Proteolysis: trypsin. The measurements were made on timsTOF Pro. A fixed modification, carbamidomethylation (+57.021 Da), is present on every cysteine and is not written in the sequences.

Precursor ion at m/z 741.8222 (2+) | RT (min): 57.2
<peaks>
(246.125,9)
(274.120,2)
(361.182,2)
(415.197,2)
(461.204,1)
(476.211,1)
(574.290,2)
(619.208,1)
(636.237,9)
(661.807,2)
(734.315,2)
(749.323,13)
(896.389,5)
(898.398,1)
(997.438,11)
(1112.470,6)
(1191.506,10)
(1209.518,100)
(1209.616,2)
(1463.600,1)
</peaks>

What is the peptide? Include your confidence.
{"CLPDTFLCDGER": "99%"}

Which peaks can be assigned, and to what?
mz,ion
246.125,a2
274.120,b2
361.182,y3
461.204,int PDTF
476.211,y4
574.290,int PDTFL
619.208,y5-NH3
636.237,y5
661.807,y11^2+
734.315,b6
749.323,y6
896.389,y7
997.438,y8
1112.470,y9
1191.506,y10-H2O
1209.518,y10

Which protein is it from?
EGF-like domain-containing protein (A0A8C7SEL4, Oncorhynchus mykiss), residues 266 to 277 (not unique: other genes encoding it, 12).